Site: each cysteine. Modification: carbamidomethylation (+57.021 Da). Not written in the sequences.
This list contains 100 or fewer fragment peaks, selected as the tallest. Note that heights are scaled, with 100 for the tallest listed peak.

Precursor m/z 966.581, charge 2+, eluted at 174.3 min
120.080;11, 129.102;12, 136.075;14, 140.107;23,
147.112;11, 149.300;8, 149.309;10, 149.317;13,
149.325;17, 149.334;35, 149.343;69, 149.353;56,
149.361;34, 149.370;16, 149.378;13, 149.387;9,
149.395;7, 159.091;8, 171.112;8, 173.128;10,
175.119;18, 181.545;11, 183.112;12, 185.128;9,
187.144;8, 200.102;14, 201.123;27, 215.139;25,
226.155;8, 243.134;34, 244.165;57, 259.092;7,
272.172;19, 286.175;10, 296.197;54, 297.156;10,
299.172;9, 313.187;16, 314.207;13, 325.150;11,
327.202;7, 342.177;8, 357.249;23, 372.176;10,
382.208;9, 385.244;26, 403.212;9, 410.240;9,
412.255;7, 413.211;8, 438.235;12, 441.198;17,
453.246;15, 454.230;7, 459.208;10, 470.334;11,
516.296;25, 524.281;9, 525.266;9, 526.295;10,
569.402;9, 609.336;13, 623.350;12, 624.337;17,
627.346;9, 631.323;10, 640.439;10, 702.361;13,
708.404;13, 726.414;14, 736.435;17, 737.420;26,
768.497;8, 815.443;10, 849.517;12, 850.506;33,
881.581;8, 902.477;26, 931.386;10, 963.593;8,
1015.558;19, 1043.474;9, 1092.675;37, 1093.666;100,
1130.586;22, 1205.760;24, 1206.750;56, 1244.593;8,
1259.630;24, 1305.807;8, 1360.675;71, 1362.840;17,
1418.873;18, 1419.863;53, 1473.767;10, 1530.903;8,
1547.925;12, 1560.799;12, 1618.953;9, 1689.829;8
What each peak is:
m/z 147.112: y1+
m/z 244.165: y2+
m/z 357.249: y3+
m/z 470.334: y4+
m/z 569.402: y5+
m/z 640.439: y6+
m/z 768.497: y7+
m/z 881.581: y8+
m/z 1093.666: y10+
m/z 1206.750: y11+
m/z 1305.807: y12+
m/z 1362.840: y13+
m/z 1419.863: y14+
m/z 1547.925: y15+
m/z 1618.953: y16+
m/z 201.123: b2+
m/z 314.207: b3+
m/z 385.244: b4+
m/z 627.346: b7+
m/z 726.414: b8+
m/z 129.102: y1-H2O+
m/z 226.155: y2-H2O+
m/z 183.112: b2-H2O+
m/z 296.197: b3-H2O+
m/z 609.336: b7-H2O+
m/z 708.404: b8-H2O+
m/z 173.128: a2+
m/z 286.175: int(TIA)
m/z 299.172: int(QAV)
m/z 313.187: int(IAQ)
m/z 327.202: int(GGVL)
m/z 342.177: int(QGGV)
m/z 412.255: int(IQAV)
m/z 454.230: int(PN(deam)IQ)
m/z 525.266: int(PN(deam)IQA)
m/z 624.337: int(PN(deam)IQAV)
Best hit: VTIAQGGVLPN(deam)IQAVLLPK
P(correct): 0.95
Lower-ranked matches: none close
Modified residues: deamidation on N11 | Chemical formula: C89H154N22O25 | Intensity explained: 38% | Backbone bonds with an ion: 16 of 18 | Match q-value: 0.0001 | Measured neutral mass: 1931.147 Da

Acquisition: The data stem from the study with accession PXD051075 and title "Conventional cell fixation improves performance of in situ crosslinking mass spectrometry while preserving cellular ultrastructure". Species in the dataset: Escherichia coli and Homo sapiens. The sample: strain: A549; material: cells; treatment: 4% formaldehyde fixation; dose: 1 mM labeling reagent; time: 30 min labeling; medium: Ham's F-12K with 10% FBS. Protein cleavage by trypsin. Precursors were fragmented using HCD; instrument: Orbitrap Eclipse.